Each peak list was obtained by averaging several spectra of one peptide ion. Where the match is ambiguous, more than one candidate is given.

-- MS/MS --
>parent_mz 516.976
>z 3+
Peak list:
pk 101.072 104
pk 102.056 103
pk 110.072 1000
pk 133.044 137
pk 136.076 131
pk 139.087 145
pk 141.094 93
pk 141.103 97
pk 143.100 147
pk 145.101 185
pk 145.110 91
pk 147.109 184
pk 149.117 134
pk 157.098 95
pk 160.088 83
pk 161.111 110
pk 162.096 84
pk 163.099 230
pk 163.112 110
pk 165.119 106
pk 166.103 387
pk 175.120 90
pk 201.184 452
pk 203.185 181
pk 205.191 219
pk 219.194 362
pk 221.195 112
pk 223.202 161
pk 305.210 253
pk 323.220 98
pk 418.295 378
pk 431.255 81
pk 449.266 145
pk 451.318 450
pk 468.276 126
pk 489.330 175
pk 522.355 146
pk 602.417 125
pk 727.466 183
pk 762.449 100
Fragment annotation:
y1 +K(itraq8): 451.318
y2 +A: 522.355
b1 +(itraq8)-I: 418.295
b2 +A: 489.330
b3 +L: 602.417
b4 +C(cam): 762.449
imm(Q): 101.072
imm(H): 110.072
imm(C(cam)): 133.044
cleaved tag: 305.210
Candidates, best first:
* (itraq8)-IALC(cam)HQAK(itraq8) [99%]
Chemical formula: C54[13C]14H117N19[15N]2O17S
Calculated mass: 1547.9067 Da
Matched intensity: 38%
Cleavages seen: 6 of 7
Source protein: Deoxyribose-phosphate aldolase (deoC, P0A6L0)
Species: Escherichia coli
Stretches of unproven order: H5-Q6

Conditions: The biological source of the sample is Escherichia coli. Fragmentation technique: HCD.